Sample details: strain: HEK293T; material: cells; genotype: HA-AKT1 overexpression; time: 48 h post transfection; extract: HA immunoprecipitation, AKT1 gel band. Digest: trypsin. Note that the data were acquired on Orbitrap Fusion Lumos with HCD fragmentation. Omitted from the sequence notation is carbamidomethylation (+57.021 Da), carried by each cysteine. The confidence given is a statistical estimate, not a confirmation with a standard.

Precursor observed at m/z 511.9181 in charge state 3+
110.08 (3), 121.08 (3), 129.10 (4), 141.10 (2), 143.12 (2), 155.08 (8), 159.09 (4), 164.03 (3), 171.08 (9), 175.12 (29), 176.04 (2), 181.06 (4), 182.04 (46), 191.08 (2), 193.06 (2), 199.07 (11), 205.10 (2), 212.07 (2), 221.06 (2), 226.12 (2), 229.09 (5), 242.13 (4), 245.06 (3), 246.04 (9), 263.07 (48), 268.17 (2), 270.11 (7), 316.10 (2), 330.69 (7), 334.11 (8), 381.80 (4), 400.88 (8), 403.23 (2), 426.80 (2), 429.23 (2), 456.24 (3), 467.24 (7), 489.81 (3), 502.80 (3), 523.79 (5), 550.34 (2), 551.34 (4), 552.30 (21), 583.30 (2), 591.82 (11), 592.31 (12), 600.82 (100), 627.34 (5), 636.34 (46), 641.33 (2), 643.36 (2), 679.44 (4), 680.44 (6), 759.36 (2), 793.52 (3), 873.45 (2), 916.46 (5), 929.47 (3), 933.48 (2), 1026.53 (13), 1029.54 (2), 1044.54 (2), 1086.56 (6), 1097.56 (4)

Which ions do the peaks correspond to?
175.12 y1+ +R; 403.23 y3+ +LD; 330.69 y5++ +TR; 933.48 y8+ +GSE; 467.24 y8++; 523.79 y9++ +L; 552.30 y10++ +G; 600.82 y11++ +P; 400.88 y11+++; 636.34 y12++ +A; 263.07 b2+ +DM[Oxidation]; 334.11 b3+ +A; 643.36 y5-NH3+; 916.46 y8-NH3+; 1029.54 y9-NH3+; 1086.56 y10-NH3+; 591.82 y11-H2O++; 592.31 y11-NH3++; 627.34 y12-H2O++; 199.07 b2-CH4SO+; 245.06 b2-H2O+; 270.11 b3-CH4SO+; 316.10 b3-H2O+; 155.08 internal PG; 226.12 internal APG; 268.17 internal PGL

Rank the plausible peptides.
DM[Oxidation]APGLGSETRLDR, very high